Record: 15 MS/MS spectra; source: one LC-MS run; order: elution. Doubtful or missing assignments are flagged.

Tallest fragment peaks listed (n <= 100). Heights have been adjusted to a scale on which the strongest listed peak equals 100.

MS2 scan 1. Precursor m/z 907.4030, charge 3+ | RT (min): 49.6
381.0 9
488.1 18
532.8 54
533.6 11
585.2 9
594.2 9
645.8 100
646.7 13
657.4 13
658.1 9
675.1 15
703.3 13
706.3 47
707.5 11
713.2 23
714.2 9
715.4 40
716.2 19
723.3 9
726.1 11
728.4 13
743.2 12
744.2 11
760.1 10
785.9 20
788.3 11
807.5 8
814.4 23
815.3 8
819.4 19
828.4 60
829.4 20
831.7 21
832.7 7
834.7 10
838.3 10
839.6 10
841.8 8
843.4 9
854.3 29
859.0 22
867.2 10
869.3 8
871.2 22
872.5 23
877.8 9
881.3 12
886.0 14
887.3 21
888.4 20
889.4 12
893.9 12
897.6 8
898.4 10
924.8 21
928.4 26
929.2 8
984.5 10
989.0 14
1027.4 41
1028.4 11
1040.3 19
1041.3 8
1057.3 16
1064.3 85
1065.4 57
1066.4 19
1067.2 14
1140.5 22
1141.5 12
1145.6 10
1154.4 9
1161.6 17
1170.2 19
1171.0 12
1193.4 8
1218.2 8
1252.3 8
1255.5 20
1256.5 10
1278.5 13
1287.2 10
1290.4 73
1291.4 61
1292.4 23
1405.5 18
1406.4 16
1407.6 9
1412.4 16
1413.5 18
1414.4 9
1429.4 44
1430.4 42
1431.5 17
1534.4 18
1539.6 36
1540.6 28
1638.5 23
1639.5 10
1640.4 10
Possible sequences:
- QREPTMQWQEDPEPEDENVYAK isolated at M+1, probable
Monoisotopic mass: 2718.1868 Da | Observed mass: 2719.187 Da (M+1 peak)
Peak annotations: 645.8 y11++, 1064.3 y9, 1290.4 y11, 1291.4 y11 13C, 828.4 b13++, 1065.4 y9 13C, 532.8 y9++, 706.3 b11-H2O++ or y6-NH3, 1429.4 b11, 1430.4 b11 13C, 715.4 b11++, 854.3 b7-NH3, 871.2 b7, 831.7 y14++, 924.8 y15++, 1170.2 b19++, 1040.3 b8-NH3, 1534.4 y13, 1405.5 y12, 1406.4 y12 13C, 1057.3 b8, 989.0 y16++, 703.3 y12++, 743.2 b6, 726.1 b6-NH3, 838.3 y7, 1287.2 b21++ or y21-H2O++, 381.0 y3, 723.3 y6, 594.2 y5, 1041.3 b8-NH3 13C, 1218.2 y20++, 1193.4 y10

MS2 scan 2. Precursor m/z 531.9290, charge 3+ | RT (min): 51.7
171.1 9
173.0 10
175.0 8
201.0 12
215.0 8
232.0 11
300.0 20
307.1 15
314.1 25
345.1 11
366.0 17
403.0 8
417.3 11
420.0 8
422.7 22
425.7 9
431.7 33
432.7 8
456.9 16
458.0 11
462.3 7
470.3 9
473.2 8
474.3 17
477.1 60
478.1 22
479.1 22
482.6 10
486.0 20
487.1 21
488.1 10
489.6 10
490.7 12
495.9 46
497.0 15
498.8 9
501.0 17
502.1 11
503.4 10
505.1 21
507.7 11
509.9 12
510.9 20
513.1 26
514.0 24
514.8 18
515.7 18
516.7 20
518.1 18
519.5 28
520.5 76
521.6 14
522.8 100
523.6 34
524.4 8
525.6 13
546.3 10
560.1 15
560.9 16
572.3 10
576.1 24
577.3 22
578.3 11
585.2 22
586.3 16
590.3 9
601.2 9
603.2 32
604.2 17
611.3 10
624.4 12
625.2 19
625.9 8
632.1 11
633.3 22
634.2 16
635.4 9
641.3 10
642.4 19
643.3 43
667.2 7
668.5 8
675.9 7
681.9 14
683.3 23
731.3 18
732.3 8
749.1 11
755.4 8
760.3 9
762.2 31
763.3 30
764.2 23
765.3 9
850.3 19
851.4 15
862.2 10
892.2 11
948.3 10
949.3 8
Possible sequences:
- LHSFYDVQEEIGR isolated at M+1, confident
Monoisotopic mass: 1591.7631 Da | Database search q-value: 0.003 | Observed mass: 1592.765 Da (M+1 peak)
Peak annotations: 495.9 b8++, 431.7 b7++, 603.2 y5, 731.3 y6, 474.3 y4, 345.1 y3, 175.0 y1, 732.3 y6 13C

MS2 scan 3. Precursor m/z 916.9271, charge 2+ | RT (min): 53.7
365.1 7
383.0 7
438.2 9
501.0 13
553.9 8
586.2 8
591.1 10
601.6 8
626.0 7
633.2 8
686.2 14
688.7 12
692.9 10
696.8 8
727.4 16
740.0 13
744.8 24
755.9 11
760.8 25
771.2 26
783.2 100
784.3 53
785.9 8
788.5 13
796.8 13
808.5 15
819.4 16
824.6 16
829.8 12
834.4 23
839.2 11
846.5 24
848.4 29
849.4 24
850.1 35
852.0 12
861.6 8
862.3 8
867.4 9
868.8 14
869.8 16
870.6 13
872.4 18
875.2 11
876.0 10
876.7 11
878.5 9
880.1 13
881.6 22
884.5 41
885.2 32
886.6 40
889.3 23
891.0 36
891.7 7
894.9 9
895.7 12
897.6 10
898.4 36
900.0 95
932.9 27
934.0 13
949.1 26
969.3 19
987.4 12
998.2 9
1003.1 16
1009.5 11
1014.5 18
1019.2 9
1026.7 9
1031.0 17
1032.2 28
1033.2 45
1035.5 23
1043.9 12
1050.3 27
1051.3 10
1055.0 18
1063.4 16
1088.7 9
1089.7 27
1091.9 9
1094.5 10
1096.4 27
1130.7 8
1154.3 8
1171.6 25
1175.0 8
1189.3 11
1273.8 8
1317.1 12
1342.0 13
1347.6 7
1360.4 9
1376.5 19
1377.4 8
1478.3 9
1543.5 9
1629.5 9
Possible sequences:
- AAADEWTTCTPPSGLQGK, confident
Monoisotopic mass: 1831.8411 Da | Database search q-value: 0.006 | Observed mass: 1831.840 Da
Peak annotations: 783.2 y8, 784.3 y8 13C, 884.5 y9, 1032.2 b10-H2O, 1050.3 b10, 949.1 b9, 881.6 y17++, 686.2 y7, 987.4 y10, 1051.3 b10 13C, 1629.5 b16, 867.4 y9-NH3, 586.2 y12-H2O++, 626.0 b6-H2O

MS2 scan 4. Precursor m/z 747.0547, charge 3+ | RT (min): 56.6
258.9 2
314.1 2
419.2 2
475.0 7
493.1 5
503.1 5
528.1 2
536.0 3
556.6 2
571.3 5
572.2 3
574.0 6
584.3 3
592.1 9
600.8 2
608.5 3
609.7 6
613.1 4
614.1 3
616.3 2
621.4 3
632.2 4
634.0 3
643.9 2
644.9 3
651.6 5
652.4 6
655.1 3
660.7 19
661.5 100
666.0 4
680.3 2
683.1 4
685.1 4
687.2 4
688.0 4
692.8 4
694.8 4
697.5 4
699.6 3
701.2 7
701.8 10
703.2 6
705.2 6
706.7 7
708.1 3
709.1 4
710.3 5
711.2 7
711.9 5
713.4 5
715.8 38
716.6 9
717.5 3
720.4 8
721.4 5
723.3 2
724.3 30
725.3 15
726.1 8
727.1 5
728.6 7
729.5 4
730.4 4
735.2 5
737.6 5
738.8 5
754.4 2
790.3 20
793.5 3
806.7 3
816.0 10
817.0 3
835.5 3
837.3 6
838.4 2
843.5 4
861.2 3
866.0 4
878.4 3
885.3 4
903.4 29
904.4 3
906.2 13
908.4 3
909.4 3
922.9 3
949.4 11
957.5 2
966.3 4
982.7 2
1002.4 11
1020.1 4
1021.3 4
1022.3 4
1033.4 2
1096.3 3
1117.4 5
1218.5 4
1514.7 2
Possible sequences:
- TEEEN(+0.98)GKKLISGDIPGPLQGR, unlikely
Observed mass: 2238.142 Da
Peak annotations: 661.5 y13++, 724.3 y7, 790.3 y15++, 725.3 y7 13C, 1002.4 a9, 701.8 b13++, 837.3 y8, 838.4 y8 13C

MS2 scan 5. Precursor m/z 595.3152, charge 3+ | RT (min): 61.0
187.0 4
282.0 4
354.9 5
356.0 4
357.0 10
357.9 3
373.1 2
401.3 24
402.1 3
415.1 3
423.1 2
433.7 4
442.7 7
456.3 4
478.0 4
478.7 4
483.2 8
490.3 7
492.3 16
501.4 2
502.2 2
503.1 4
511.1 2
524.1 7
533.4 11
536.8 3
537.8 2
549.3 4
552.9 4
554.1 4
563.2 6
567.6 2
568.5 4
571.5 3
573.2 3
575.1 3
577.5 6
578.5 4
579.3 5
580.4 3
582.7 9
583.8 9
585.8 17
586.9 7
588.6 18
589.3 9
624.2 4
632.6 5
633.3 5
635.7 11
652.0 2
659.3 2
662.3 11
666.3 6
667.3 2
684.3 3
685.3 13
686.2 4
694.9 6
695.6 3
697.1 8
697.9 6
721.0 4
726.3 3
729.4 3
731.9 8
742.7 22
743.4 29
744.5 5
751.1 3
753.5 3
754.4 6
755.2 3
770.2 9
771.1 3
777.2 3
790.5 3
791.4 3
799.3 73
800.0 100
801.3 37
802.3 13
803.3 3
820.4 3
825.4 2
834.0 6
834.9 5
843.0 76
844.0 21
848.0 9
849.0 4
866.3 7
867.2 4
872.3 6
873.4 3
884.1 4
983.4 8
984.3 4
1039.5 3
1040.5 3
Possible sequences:
- VSLDVNHFAPDELTVK, probable
Monoisotopic mass: 1782.9152 Da | Observed mass: 1782.924 Da
Peak annotations: 843.0 y15++, 799.3 y14++, 801.3 y7, 401.3 y7++, 742.7 y13++, 492.3 b9++, 802.3 y7 13C, 685.3 y12++, 533.4 y14+++, 635.7 y11++, 770.2 b14++, 589.3 y5, 983.4 b9, 483.2 b9-H2O++, 872.3 y8, 187.0 b2, 984.3 b9 13C, 873.4 y8 13C, 415.1 b4

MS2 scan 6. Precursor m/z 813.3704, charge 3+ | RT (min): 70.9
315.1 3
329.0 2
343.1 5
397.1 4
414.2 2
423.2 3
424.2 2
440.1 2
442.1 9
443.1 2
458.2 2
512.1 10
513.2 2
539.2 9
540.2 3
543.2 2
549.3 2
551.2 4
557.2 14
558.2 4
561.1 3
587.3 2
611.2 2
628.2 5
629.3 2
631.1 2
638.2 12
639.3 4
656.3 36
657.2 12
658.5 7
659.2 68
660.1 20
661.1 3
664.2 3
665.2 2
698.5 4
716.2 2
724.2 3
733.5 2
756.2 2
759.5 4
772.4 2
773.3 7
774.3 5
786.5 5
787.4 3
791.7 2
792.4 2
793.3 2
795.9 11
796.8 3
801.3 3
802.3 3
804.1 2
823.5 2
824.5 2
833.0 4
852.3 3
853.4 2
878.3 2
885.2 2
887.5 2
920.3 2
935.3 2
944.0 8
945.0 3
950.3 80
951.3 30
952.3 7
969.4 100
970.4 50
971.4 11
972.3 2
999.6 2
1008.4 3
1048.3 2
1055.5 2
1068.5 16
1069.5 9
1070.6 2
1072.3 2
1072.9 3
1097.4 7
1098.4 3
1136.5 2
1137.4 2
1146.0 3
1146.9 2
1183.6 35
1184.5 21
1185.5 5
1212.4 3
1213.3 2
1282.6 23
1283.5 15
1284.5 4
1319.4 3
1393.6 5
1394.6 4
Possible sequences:
- AGAEGSSNVFSM(+15.99)FDQTQIQEFK isolated at M+1, probable
Monoisotopic mass: 2436.0904 Da | Observed mass: 2437.089 Da (M+1 peak)
Peak annotations: 656.3 b8-H2O, 1183.6 y21++, 773.3 b9, 833.0 y13++, 551.2 y4, 759.5 y12++, 423.2 y3, 920.3 b10, 329.0 b4

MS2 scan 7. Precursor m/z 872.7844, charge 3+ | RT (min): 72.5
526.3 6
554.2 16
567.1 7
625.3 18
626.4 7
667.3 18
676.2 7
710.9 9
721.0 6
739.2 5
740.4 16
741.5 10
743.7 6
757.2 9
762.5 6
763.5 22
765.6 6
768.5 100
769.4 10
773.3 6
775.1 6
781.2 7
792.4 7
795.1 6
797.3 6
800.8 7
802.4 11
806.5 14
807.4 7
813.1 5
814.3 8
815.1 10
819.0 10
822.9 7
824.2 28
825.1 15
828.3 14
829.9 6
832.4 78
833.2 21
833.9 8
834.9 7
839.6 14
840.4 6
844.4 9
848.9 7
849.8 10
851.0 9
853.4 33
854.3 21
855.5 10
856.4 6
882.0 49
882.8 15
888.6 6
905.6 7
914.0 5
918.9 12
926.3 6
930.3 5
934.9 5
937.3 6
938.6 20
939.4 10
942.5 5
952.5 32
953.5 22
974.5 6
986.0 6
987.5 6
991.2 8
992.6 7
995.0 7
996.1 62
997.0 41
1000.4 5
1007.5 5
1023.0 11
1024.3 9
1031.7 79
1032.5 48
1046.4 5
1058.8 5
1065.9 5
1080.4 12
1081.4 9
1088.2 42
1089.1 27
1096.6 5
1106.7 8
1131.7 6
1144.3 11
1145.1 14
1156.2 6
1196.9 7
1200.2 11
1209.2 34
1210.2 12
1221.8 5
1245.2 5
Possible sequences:
- VVELLADIVQN(+0.98)SSLEDSQIEKER isolated at M+1, probable
Monoisotopic mass: 2614.3338 Da | Observed mass: 2615.331 Da (M+1 peak)
Peak annotations: 768.5 y13++, 1031.7 y18++, 832.4 y14++, 996.1 y17++, 882.0 y15++, 1088.2 y19++, 1209.2 y21++, 853.4 b8, 952.5 b9, 953.5 b9 13C, 854.3 b8 13C, 938.6 y16++, 625.3 b6, 667.3 y11++, 740.4 b7, 806.5 b15++ or y21+++, 802.4 y6, 741.5 b7 13C, 710.9 y12++, 626.4 b6 13C

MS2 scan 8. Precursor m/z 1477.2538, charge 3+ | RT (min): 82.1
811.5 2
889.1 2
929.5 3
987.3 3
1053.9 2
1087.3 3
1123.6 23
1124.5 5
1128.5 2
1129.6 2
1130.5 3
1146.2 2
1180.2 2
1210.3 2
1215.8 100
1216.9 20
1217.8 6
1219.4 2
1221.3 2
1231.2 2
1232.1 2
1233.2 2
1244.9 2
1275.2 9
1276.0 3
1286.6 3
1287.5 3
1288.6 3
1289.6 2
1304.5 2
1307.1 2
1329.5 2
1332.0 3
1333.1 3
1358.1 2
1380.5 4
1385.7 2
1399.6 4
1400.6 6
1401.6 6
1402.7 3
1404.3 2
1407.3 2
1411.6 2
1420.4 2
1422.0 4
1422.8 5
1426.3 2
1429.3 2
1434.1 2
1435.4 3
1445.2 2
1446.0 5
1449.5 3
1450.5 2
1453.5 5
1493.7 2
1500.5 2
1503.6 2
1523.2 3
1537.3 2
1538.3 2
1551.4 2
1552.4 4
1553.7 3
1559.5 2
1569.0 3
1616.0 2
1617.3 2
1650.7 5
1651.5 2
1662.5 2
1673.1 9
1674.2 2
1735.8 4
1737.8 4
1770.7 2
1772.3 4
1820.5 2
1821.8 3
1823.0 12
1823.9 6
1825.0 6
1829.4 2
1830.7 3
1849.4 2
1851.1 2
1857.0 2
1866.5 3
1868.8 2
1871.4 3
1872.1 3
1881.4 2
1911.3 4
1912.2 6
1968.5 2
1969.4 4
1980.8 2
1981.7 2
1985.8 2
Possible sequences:
- LYSEDYDEDYEDDLDSGN(+0.98)WMDSYDSTSNDVHMYLPTK isolated at M+1, possible
- LYSEDYDEDYEDDLDSGNWMDSYDSTSN(+0.98)DVHMYLPTK isolated at M+1, unlikely
Observed mass: 4428.740 Da (M+1 peak)
Peak annotations, assuming the first: 1275.2 y22++, 1911.3 y32++, 1772.3 y30++, 1130.5 b9

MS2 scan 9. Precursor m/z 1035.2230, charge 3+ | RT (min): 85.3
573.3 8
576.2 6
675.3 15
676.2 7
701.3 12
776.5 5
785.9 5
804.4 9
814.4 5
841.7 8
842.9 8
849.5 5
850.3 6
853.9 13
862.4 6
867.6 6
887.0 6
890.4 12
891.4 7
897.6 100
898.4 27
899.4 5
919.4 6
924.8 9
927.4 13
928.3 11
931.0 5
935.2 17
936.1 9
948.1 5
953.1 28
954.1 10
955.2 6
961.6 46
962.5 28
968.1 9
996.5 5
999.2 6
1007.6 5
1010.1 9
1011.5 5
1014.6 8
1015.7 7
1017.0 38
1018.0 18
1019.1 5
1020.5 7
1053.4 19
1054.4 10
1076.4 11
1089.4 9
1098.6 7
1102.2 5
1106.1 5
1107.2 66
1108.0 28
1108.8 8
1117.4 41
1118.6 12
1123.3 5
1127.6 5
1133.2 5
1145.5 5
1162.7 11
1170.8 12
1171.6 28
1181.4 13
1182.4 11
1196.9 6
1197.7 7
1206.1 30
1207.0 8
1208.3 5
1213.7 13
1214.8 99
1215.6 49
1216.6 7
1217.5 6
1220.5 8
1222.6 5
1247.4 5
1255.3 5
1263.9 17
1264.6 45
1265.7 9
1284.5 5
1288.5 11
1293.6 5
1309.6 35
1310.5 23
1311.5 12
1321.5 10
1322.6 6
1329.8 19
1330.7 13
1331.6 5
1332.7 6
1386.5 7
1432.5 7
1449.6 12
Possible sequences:
- AFLLMVSQYQQPQENEVAVLLKPISEK isolated at M+1, probable
Monoisotopic mass: 3101.6471 Da | Observed mass: 3102.647 Da (M+1 peak)
Peak annotations: 897.6 y16++, 1214.8 y21++, 1107.2 y19++, 961.6 y17++, 1264.6 y22++, 1309.6 b11, 1171.6 y20++, 1310.5 b11 13C, 1329.8 y23++, 1053.4 b9, 675.3 b6, 1181.4 b10, 927.4 y8, 890.4 b8, 701.3 y6, 1182.4 b10 13C, 1054.4 b9 13C, 573.3 y5, 676.2 b6 13C, 891.4 b8 13C, 576.2 b5, 814.4 y7

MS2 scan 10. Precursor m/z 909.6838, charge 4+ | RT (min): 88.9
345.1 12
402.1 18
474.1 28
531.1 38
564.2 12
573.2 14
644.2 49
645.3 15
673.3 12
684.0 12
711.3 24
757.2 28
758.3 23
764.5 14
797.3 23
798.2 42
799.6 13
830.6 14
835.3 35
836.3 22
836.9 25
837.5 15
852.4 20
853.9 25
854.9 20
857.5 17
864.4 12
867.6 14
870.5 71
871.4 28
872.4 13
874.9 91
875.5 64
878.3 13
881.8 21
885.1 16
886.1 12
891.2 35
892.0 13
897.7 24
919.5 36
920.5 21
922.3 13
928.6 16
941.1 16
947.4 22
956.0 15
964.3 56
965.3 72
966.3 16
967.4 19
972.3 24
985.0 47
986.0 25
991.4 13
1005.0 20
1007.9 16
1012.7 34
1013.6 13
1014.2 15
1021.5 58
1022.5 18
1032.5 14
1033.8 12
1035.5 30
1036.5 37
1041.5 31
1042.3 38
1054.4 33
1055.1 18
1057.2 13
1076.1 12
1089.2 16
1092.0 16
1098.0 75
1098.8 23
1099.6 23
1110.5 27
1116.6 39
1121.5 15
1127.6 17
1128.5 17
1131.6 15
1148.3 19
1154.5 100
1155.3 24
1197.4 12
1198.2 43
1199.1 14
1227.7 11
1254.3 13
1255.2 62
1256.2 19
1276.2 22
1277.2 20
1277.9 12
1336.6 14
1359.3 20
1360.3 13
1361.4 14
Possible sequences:
- KIEFEQFLPMMQAISN(+0.98)N(+0.98)KDQGGYEDFVEGLR, unlikely
- KIEFEQFLPMMQAISN(+0.98)NKDQ(+0.98)GGYEDFVEGLR, unlikely
- KIEFEQFLPMMQAISN(+0.98)NKDQGGYEDFVEGLR isolated at M+1, unlikely
- KIEFEQFLPMMQAISNN(+0.98)KDQ(+0.98)GGYEDFVEGLR, unlikely
Observed mass: 3634.706 Da
Peak annotations, assuming the first: 1154.5 b30+++, 1098.0 b28+++, 965.3 y17++, 1255.2 b22++, 964.3 y8, 644.2 y17+++, 1198.2 b20++, 835.3 y7, 1012.7 b17++, 1035.5 b8, 474.1 y4, 853.9 b14++, 897.7 b15++, 797.3 b13++, 836.3 y7 13C, 1127.6 y9, 1121.5 y20++, 1336.6 b23++, 573.2 y5, 922.3 b7, 864.4 y15++, 345.1 y3

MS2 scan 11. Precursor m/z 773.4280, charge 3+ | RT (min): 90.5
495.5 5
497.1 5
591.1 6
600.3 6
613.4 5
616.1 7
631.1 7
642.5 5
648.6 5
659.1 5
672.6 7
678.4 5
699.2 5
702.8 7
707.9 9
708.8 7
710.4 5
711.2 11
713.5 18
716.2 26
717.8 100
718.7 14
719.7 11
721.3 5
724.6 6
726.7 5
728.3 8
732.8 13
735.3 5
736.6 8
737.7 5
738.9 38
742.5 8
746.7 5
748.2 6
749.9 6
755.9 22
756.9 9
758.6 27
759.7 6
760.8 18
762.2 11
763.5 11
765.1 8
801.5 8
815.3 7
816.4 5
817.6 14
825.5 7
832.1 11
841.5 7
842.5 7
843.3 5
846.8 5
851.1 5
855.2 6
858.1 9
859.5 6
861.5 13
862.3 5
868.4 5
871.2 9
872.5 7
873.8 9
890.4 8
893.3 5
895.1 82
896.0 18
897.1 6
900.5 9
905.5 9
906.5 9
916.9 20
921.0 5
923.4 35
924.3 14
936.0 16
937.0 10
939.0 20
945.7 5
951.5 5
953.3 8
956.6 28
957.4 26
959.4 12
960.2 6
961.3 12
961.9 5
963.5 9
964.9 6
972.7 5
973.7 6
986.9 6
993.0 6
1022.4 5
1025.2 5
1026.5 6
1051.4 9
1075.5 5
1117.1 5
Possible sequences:
- QRRPLRPQVVTDDGQVPEVK isolated at M+1, possible
Observed mass: 2317.262 Da (M+1 peak)
Peak annotations: 923.4 b16++, 755.9 y14++, 939.0 y17++

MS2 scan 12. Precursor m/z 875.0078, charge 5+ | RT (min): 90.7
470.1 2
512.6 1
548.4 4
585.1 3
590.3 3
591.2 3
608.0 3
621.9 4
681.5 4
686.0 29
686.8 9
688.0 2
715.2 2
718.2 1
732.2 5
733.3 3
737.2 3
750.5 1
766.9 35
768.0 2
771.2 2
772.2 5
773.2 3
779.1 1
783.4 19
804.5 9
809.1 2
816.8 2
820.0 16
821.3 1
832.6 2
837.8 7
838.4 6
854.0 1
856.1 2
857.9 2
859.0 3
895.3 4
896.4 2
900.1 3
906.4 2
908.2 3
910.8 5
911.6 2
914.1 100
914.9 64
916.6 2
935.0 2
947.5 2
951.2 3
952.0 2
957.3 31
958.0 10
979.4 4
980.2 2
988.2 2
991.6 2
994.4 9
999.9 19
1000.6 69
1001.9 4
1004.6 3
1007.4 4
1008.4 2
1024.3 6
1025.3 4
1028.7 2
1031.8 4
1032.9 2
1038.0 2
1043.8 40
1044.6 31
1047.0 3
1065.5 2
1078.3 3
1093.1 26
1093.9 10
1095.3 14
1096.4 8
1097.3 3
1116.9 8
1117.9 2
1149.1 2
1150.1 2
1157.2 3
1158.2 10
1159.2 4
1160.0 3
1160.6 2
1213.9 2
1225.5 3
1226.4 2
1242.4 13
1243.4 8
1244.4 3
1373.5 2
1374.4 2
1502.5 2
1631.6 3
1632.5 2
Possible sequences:
- LNEIDFYEAFMEEPMTIPDKPN(+0.98)SEEEIVSFVEEHRR, unlikely
- LN(+0.98)EIDFYEAFMEEPMTIPDKPNSEEEIVSFVEEHRR, unlikely
- LNEIDFYEAFMEEPMTIPDKPNSEEEIVSFVEEHRR isolated at M+1, unlikely
Observed mass: 4370.003 Da
Peak annotations, assuming the first: 914.1 y23+++, 1000.6 y25+++, 1043.8 y26+++ or y17++, 766.9 y19+++, 957.3 y24+++, 1093.1 y27+++, 1095.3 b9, 1242.4 b10, 1158.2 y9, 804.5 y20+++, 994.4 y25-H2O+++ or y25-NH3+++, 1243.4 b10 13C, 1116.9 y28+++, 1096.4 b9 13C, 1024.3 b8, 732.2 b6, 1159.2 y9 13C, 1007.4 b8-NH3, 1025.3 b8 13C, 895.3 b7, 1631.6 b13, 1078.3 b9-NH3, 733.3 b6 13C, 585.1 b5, 1225.5 b10-NH3, 1632.5 b13 13C, 715.2 b6-NH3, 1373.5 b11, 896.4 b7 13C, 1374.4 b11 13C, 1226.4 b10-NH3 13C, 1008.4 b8-NH3 13C

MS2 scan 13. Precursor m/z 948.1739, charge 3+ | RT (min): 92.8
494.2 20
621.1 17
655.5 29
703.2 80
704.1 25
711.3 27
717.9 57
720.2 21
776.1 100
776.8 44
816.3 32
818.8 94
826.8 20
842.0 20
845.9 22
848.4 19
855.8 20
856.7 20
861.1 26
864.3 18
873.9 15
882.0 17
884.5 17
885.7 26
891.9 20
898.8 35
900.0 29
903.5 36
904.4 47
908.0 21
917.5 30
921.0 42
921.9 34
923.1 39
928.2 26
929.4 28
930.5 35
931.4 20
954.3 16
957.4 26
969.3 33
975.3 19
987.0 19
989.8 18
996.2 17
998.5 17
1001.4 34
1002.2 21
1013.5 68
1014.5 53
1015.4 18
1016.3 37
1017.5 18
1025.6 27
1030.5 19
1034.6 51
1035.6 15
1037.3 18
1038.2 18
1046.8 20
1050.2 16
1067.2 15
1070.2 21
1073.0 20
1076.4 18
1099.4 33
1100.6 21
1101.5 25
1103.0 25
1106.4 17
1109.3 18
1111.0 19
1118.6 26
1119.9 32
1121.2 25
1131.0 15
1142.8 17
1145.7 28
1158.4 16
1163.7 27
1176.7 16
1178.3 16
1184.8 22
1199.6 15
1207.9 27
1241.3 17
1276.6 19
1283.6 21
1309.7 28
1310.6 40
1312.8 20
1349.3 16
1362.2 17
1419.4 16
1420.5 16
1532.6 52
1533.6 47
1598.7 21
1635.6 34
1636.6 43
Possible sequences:
- LLNQLQ(+0.98)YC(+57.02)EEAGIPLVAIIGEQELK, unlikely
- LLN(+0.98)QLQYC(+57.02)EEAGIPLVAIIGEQELK, unlikely
- LLNQLQYC(+57.02)EEAGIPLVAIIGEQELK isolated at M+1, unlikely
- LLNQ(+0.98)LQYC(+57.02)EEAGIPLVAIIGEQELK, unlikely
Observed mass: 2841.500 Da
Peak annotations, assuming the first: 776.1 y15++, 703.2 y6, 1034.6 b8, 1099.4 y10, 816.3 y7, 655.5 y12++, 1309.7 y12, 929.4 y8, 711.3 b6, 1163.7 b21++ or b9, 957.4 b17++, 704.1 y6 13C, 1131.0 y20++, 1035.6 b8 13C

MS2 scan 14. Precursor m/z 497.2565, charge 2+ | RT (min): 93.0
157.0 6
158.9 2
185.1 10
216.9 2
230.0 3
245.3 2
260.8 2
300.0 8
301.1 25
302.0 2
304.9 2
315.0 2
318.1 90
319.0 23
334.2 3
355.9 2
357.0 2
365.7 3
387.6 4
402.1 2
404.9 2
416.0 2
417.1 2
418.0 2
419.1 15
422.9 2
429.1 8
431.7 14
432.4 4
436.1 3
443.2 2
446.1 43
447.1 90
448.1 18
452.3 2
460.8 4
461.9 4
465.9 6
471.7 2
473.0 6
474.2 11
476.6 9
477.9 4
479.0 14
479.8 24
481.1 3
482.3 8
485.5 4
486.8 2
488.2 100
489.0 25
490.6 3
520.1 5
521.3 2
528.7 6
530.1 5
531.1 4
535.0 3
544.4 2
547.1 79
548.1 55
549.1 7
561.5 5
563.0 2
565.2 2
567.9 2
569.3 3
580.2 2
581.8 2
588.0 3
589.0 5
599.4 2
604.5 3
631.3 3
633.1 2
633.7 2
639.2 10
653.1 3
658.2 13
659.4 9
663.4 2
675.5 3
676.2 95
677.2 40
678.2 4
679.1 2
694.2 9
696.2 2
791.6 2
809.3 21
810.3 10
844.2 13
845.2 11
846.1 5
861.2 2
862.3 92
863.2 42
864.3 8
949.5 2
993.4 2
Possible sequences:
- ALDFTQWL, confident
Monoisotopic mass: 992.4967 Da | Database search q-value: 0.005 | Observed mass: 992.498 Da
Peak annotations: 488.2 parent-H2O++, 676.2 b6, 862.3 b7, 447.1 b4, 318.1 y2, 547.1 y4, 446.1 y3, 863.2 b7 13C, 677.2 b6 13C, 809.3 y6, 448.1 b4 13C, 658.2 b6-H2O, 844.2 b7-H2O, 185.1 b2, 810.3 y6 13C, 694.2 y5, 429.1 b4-H2O or y3-NH3, 300.0 b3, 157.0 a2, 520.1 a5, 158.9 immonium W

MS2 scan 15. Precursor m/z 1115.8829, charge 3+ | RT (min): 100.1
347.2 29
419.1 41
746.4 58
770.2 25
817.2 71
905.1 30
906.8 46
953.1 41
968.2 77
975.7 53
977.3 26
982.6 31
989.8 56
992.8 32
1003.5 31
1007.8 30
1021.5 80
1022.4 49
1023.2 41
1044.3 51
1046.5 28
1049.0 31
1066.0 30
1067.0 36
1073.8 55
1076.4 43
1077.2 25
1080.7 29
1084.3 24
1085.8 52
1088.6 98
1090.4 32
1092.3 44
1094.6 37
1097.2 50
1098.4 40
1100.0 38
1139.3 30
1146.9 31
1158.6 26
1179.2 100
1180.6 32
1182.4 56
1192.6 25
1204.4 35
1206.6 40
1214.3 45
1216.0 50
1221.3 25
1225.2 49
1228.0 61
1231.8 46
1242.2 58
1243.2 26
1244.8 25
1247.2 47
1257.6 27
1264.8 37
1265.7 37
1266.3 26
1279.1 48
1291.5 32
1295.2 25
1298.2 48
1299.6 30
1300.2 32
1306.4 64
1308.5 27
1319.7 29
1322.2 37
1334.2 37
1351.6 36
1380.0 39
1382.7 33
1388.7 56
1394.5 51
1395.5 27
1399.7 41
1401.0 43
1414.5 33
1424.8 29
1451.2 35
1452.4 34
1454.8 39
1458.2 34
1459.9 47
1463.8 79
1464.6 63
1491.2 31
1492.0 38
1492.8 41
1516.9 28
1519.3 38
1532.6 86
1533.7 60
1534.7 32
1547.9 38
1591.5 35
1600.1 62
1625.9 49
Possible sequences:
- EALISSFLQGTSQAVSAQMSESAGFADLVGQSK isolated at M+1, likely
- EALISSFLQGTSQ(+0.98)AVSAQMSESAGFADLVGQSK, unlikely
- EALISSFLQGTSQAVSAQ(+0.98)MSESAGFADLVGQSK, unlikely
Observed mass: 3344.627 Da (M+1 peak)
Peak annotations, assuming the first: 1532.6 b15, 1021.5 y10, 1463.8 b29++, 817.2 y8, 1533.7 b15 13C, 746.4 y7, 975.7 b19++, 1022.4 y10 13C, 1459.9 y29++, 906.8 y18++, 1092.3 y11, 419.1 y4, 1492.0 b30++, 1264.8 b25++, 1414.5 b28++, 1300.2 b26++, 1299.6 y26++, 1046.5 b10, 1308.5 y13

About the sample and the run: Protease: trypsin. The experiment used CID for fragmentation. Fragment m/z values are accurate only to about 0.5.